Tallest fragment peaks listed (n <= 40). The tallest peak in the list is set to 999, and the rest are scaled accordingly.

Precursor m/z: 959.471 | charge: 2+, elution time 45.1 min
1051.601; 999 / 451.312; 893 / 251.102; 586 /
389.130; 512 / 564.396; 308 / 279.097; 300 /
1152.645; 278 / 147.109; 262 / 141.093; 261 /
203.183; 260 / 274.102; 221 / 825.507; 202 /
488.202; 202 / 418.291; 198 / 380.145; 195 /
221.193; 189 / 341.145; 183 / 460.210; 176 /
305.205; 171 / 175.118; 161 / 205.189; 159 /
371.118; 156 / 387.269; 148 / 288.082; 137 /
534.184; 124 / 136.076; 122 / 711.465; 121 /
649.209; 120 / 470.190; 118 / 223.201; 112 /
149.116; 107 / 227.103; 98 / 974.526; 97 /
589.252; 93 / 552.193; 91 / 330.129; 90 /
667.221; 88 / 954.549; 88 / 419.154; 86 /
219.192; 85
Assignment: DYTGDDVTPENFLK(itraq8), 99%
Mods: an iTRAQ 8-plex tag on K14 | Cleavages seen: 11 of 13 | Source protein: legumain (C7M84_021506, A0A3R7MG03) | Organism: Penaeus vannamei | Residues whose order the peaks leave open: D1-Y2, G4-D5
Peaks accounted for:
y1 451.312
y2 564.396
y3 711.465
y4 825.507
y5 954.549
y6 1051.601
y7 1152.645
b2 279.097
b3 380.145
b5 552.193
b6 667.221
b4-H2O 419.154
b5-H2O 534.184
b6-H2O 649.209
a2 251.102
int. PE 227.103
int. TGD 274.102
int. GDD 288.082
int. DDV 330.129
int. PEN 341.145
int. TGDD 389.130
Y immonium 136.076

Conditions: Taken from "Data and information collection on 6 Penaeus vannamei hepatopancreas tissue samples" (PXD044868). Origin (species): Penaeus vannamei. Experimental condition: material: hepatopancreas; treatment: white spot syndrome virus infection; time: 12 h post infection. The sample was digested using trypsin. What were the spectra measured on? Q Exactive HF.